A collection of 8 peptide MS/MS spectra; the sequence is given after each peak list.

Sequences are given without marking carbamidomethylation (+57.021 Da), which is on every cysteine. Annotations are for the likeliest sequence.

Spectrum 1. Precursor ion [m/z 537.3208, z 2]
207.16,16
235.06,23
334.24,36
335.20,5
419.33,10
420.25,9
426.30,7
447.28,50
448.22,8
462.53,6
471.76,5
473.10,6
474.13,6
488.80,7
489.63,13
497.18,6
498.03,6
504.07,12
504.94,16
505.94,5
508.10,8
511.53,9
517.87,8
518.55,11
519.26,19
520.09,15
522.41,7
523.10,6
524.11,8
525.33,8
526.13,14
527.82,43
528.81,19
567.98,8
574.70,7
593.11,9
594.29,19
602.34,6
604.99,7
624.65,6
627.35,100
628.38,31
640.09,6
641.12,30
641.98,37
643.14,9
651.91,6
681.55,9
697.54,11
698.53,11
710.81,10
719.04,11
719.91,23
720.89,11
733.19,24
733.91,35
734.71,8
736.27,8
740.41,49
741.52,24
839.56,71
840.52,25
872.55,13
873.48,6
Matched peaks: 627.35 y6 | 740.41 y7 +L | 839.56 y8 +V | 235.06 b2 +SF | 334.24 b3 +V | 447.28 b4 +L | 207.16 a2 | 419.33 a4 | 527.82 parent-H2O^2+ | 448.22 b4 isotope | 628.38 y6 isotope | 741.52 y7 isotope | 840.52 y8 isotope
First choice: SFVLPVNLGK
Assignment confidence: very likely, 90%
Error: -1.0 ppm
Share of listed intensity explained: 46%
Cleavages seen: 3 of 9
Protein's organism: Ceratopteris richardii

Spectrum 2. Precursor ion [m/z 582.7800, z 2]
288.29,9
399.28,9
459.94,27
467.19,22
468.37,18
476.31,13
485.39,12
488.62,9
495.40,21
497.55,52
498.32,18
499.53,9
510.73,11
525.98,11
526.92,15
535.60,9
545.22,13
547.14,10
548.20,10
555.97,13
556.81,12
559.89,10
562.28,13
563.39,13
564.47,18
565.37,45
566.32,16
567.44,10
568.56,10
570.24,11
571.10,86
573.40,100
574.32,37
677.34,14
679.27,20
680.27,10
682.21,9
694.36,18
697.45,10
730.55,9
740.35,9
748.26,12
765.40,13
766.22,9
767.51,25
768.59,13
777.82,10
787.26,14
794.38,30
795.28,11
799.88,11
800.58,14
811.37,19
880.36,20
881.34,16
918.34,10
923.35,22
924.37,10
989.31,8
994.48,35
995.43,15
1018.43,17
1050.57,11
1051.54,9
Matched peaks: 679.27 y6 | 794.38 y7 +D | 923.35 y8 +E | 994.48 y9 +A | 497.55 y9^2+ | 748.26 b7 | 1018.43 b10 +QAA | 573.40 parent-H2O^2+ | 680.27 y6 isotope | 795.28 y7 isotope | 924.37 y8 isotope | 995.43 y9 isotope
First choice: GLAEDFDQAAK
Assignment confidence: near certain, 99%
Error: -0.4 ppm
Share of listed intensity explained: 29%
Cleavages seen: 6 of 10
Protein's organism: Ceratopteris richardii

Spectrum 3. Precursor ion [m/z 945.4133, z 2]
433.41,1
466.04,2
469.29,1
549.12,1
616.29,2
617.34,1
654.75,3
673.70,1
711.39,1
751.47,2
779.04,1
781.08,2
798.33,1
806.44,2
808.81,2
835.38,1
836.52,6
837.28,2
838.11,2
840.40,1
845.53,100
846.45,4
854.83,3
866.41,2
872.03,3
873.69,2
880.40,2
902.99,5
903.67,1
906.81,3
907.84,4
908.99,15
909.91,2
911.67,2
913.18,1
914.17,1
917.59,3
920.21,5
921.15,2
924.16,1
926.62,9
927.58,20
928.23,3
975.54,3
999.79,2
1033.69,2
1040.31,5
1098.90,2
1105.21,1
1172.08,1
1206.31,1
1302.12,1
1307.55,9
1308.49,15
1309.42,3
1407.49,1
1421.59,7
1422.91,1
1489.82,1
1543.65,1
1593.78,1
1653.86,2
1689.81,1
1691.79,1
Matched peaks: 751.47 y7 | 880.40 y8 +E | 1040.31 y9 +C | 1307.55 y12 +PGL | 1421.59 y13 +N | 845.53 y16^2+ +PGN | 836.52 y16-H2O^2+ | 872.03 y17-H2O^2+
First choice: EAPGNNPGLCESTDEATK
Assignment confidence: very likely, 90%
Error: +0.6 ppm
Share of listed intensity explained: 46%
Cleavages seen: 6 of 17
Protein's organism: Ceratopteris richardii

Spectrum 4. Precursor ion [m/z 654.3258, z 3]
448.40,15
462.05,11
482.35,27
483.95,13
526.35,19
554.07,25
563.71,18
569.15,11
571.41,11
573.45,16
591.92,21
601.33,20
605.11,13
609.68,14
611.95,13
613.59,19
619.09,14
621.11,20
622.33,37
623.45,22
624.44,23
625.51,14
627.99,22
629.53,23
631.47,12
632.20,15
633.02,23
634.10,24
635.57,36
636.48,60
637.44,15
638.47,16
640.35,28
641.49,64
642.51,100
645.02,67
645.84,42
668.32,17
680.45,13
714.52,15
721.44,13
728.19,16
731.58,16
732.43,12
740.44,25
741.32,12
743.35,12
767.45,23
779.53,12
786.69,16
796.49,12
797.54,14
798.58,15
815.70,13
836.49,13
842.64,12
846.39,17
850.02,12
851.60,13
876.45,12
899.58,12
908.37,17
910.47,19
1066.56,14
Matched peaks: 680.45 y6 | 779.53 y7 +V | 908.37 y8 +E | 1066.56 y10 +AS | 740.44 y13^2+ +FHE | 482.35 b4 | 448.40 b7^2+ +FHE | 483.95 b8^2+ +A | 591.92 b10^2+ +SE | 641.49 b11^2+ +V | 842.64 b15^2+
First choice: RPLDFHEASEVISMAMK
Assignment confidence: near certain, 99%
Error: +0.5 ppm
Share of listed intensity explained: 17%
Cleavages seen: 7 of 16

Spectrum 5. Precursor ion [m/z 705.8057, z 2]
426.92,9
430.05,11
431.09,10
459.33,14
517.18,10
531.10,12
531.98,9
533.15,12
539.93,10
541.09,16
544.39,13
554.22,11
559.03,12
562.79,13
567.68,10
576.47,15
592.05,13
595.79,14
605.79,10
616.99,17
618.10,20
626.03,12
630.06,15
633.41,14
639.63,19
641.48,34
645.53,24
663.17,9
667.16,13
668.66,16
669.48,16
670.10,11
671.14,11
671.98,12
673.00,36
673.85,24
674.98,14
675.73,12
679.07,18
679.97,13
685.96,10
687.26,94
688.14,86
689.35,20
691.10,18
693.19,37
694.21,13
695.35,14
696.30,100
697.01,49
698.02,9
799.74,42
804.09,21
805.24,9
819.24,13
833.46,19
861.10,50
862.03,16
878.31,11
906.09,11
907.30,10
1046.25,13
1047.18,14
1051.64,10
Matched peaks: 861.10 y8 | 819.24 b10 | 697.01 parent-H2O^2+ | 862.03 y8 isotope
First choice: YGGSGGAGPDSGSWR
Assignment confidence: near certain, 99%
Error: +0.6 ppm
Share of listed intensity explained: 10%
Cleavages seen: 2 of 14
Protein's organism: Ceratopteris richardii

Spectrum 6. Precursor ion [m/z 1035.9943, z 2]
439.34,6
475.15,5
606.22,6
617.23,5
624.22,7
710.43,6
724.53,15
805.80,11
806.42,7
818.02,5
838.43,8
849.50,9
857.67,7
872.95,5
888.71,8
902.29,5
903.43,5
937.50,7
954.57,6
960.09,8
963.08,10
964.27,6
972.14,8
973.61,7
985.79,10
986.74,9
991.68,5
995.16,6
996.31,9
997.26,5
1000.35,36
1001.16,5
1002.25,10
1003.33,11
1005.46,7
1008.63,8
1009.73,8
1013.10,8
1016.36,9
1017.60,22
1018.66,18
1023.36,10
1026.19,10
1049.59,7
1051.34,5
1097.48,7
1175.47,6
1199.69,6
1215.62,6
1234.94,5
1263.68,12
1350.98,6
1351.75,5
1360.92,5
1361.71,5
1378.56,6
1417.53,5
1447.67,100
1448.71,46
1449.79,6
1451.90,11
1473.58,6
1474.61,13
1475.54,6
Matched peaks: 439.34 y3 +TYR | 710.43 y6 +TAV | 838.43 y7 +Q | 937.50 y8 +V | 1263.68 y11 +PDN | 1447.67 y13 +PS | 724.53 y13^2+ | 805.80 y14^2+ +Y | 849.50 y15^2+ +S | 624.22 b5 | 1361.71 b12 | 606.22 b5-H2O | 1002.25 b9-H2O | 1215.62 b11-H2O | 1448.71 y13 isotope
First choice: ELMSYPSPDNVQTAVTYR
Assignment confidence: near certain, 99%
Error: +0.6 ppm
Share of listed intensity explained: 39%
Cleavages seen: 8 of 17
Protein's organism: Ceratopteris richardii

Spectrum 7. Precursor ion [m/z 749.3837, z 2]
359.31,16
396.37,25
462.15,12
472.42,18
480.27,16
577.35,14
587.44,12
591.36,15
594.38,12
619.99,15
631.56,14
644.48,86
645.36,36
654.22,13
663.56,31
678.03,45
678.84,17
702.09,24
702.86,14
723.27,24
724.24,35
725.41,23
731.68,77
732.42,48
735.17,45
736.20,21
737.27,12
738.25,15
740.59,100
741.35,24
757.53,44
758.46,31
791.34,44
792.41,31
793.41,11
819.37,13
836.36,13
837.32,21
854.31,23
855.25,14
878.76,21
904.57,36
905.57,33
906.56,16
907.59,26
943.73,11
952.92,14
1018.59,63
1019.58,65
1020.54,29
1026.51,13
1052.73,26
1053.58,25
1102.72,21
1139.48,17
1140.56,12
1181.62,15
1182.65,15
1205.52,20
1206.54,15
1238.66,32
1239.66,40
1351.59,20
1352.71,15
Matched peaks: 359.31 y3 +VLK | 472.42 y4 +I | 587.44 y5 +D | 644.48 y6 +G | 757.53 y7 +L | 904.57 y8 +F | 1018.59 y9 +N | 1181.62 y10 +Y | 591.36 y10^2+ | 1238.66 y11 +G | 619.99 y11^2+ | 663.56 y12^2+ +S | 480.27 b5 | 594.38 b6 +N | 854.31 b8 +FL | 1026.51 b10 +GD | 1139.48 b11 +I | 1351.59 b13 +VL | 462.15 b5-H2O | 723.27 b7-H2O | 724.24 b7-NH3 | 836.36 b8-H2O | 837.32 b8-NH3 | 740.59 parent-H2O^2+ | 645.36 y6 isotope | 855.25 b8 isotope | 1140.56 b11 isotope | 1352.71 b13 isotope
First choice: DGSGYNFLGDIVLK
Assignment confidence: near certain, 99%
Error: +1.2 ppm
Share of listed intensity explained: 45%
Cleavages seen: 11 of 13

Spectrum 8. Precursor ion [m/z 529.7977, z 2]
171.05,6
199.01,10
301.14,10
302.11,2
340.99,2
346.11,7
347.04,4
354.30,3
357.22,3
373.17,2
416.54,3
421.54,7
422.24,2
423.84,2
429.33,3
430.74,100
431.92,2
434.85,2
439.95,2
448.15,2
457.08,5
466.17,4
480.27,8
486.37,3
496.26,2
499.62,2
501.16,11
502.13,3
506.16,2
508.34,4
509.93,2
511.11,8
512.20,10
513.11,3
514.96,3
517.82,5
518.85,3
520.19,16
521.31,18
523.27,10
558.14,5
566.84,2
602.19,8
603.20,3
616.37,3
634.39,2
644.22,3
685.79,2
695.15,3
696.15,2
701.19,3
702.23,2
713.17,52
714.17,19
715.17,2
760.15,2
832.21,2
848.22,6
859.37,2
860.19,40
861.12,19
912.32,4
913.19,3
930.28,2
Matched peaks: 373.17 y3 +PEK | 501.16 y4 +K | 713.17 y6 +PD | 860.19 y7 +F | 430.74 y7^2+ | 199.01 b2 +VV | 346.11 b3 +F | 558.14 b5 +PD | 912.32 b8 +KPE | 695.15 y6-H2O | 171.05 a2 | 502.13 y4 isotope | 714.17 y6 isotope | 861.12 y7 isotope
First choice: VVFPDKPEK
Assignment confidence: near certain, 99%
Error: +0.0 ppm
Share of listed intensity explained: 58%
Cleavages seen: 5 of 8

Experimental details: The analysed material came from Ceratopteris richardii. Frozen fronds powdered, extracted in Tris/NaCl/NP40 buffer, fractionated by SEC (BioSep SEC-s4000), SP3 bead digestion with trypsin, C18 desalting, Orbitrap Fusion data-dependent CID, 75 min gradient. Digested with trypsin. Tandem mass spectra were obtained on Orbitrap Fusion. Low-resolution MS/MS; allow 0.5 m/z on fragment masses.